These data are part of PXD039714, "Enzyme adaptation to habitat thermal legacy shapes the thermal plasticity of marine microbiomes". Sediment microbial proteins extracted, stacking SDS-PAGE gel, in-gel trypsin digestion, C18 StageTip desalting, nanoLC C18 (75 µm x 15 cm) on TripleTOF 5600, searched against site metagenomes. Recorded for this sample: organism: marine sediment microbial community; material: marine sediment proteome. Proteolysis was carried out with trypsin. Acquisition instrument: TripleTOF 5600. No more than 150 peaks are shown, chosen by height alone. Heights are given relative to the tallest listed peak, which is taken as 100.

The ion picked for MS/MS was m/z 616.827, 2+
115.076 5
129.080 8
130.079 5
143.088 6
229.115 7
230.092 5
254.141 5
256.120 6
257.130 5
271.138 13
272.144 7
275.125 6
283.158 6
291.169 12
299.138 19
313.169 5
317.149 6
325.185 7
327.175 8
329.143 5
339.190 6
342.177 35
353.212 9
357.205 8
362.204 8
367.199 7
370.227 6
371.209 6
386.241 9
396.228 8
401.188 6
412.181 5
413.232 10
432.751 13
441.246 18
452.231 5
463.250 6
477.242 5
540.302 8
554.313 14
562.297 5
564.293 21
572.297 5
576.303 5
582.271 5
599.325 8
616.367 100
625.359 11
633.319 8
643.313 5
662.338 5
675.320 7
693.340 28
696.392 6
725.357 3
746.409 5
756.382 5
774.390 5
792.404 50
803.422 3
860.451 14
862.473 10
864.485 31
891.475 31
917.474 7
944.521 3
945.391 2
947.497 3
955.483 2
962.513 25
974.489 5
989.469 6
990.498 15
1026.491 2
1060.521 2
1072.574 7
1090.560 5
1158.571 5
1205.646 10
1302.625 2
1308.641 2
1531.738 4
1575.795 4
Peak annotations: 291.169 = y3 +SGK, 362.204 = y4 +A, 463.250 = y5 +T, 564.293 = y6 +T, 693.340 = y7 +E, 792.404 = y8 +V, 891.475 = y9 +V, 962.513 = y10 +A, 1090.560 = y11 +Q, 271.138 = b3 +AAQ, 342.177 = b4 +A, 441.246 = b5 +V, 540.302 = b6 +V, 675.320 = y7-H2O, 774.390 = y8-H2O, 944.521 = y10-H2O, 1072.574 = y11-H2O, 572.297 = y12-H2O(2+)
Best match: AAQAVVETTASGK (99%)
Modifications: none
Theoretical neutral mass: 1231.6408 Da
Observed mass: 1231.639 Da